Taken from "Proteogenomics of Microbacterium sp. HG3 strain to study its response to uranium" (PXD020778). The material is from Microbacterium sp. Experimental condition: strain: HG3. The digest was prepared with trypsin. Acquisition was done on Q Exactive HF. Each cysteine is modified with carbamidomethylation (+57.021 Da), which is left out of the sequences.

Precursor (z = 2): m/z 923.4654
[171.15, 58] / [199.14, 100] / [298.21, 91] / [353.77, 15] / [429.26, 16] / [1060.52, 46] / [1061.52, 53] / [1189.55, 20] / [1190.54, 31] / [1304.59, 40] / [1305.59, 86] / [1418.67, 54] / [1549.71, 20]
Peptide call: VVVMLDEGGTQEYHLR, strong
Chemical formula: C80H128N22O26S
Calculated mass: 1844.9091 Da
Order not fixed by the main ion series: G8-R16
Peaks accounted for:
171.15 a2
199.14 b2
298.21 b3
429.26 b4
1060.52 y9
1189.55 y10
1304.59 y11